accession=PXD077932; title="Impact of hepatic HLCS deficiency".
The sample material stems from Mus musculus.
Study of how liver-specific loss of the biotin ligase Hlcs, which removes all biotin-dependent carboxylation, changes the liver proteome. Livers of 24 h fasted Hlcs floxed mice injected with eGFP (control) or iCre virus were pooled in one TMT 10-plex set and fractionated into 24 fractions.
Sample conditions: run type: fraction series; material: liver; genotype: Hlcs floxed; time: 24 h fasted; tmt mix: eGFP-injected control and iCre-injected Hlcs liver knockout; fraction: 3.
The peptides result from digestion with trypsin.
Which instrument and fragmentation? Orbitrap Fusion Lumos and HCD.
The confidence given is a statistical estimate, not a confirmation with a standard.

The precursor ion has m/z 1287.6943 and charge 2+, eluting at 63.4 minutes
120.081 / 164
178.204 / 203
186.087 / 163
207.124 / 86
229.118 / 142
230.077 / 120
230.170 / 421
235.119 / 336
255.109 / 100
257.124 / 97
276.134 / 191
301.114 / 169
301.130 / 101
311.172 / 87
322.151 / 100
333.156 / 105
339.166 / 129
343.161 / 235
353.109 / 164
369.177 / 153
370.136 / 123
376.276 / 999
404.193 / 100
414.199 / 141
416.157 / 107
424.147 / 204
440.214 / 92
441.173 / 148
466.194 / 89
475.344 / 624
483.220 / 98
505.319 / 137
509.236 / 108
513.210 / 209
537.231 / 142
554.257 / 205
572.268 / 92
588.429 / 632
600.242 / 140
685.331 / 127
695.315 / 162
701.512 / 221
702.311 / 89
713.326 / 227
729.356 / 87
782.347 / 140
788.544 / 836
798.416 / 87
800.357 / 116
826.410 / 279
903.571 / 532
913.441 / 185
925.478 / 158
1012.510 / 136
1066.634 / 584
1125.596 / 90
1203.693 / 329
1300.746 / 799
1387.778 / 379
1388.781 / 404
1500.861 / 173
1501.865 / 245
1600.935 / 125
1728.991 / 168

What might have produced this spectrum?
1. LDNASAFQGAVISPHYDSLLVK[TMT6plex] (confidence 99%)

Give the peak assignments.
  376.276 y1
  788.544 y5
  1300.746 y9
  588.429 y3
  475.344 y2
  1066.634 y7
  903.571 y6
  230.170 cleaved tag
  1388.781 y10 isotope
  1387.778 y10
  235.119 int PH
  1203.693 y8
  1501.865 y11 isotope
  343.161 b3
  713.326 int PHYDSL
  701.512 y4
  513.210 int PHYD
  554.257 b6-18
  276.134 int FQ
  1500.861 y11
  301.114 int DNA
  120.081 imm F
  186.087 int NA
  229.118 b2
  414.199 b4
  600.242 int PHYDS
  230.077 int DN
  416.157 int HYD
  333.156 int FQG
  301.130 int HY
  404.193 int AFQG
  322.151 int SPH
  483.220 b5-18
  257.124 int QGA
  572.268 b6
  702.311 b7-17
  207.124 int PH-28

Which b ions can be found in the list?
b2, b3, b4 and b6.

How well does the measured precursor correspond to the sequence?
Referenced to the computed m/z of 1287.6919, the error is +1.9 ppm.

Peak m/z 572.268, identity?
The peak at m/z 572.268 belongs to b6, i.e. the first 6 residues (LDNASA), charge 1+.

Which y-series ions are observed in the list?
y1, y2, y3, y4, y5, y6, y7, y8, y9, y10 and y11.